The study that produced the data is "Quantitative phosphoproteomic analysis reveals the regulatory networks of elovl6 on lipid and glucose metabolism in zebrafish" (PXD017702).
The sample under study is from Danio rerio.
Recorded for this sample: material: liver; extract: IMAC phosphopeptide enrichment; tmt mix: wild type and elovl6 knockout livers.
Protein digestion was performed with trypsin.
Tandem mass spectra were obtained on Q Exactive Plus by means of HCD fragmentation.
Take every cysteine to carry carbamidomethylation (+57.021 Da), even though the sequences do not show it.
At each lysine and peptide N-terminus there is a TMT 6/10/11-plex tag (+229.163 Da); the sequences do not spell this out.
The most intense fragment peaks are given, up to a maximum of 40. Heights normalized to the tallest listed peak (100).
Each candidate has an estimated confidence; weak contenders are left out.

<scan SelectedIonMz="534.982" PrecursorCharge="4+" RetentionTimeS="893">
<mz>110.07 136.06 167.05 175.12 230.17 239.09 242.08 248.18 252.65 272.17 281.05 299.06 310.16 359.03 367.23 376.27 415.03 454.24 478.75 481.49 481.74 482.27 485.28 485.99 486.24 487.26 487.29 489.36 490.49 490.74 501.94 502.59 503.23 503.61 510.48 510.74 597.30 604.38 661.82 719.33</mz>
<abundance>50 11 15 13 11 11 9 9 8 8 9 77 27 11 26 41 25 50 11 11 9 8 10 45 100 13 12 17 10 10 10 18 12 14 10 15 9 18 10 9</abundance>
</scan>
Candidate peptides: {"HHDES[Phospho]GDS[Phospho]LERPVGGR": 0.90}
Theoretical neutral mass: 2135.8990 Da | Bonds covered: 5 of 15 | Source protein: Inactive tyrosine-protein kinase PEAK1 (peak1, A0ACD6B757) | Location: 1203-1218 | Taxon: Danio rerio
Fragment annotation:
- 110.07: immonium H
- 175.12: y1
- 230.17: cleaved tag
- 252.65: b2++
- 310.16: b3++
- 367.23: b1
- 485.28: y5
- 510.48: p-H3PO4++++
- 510.74: p-H3PO4++++ isotope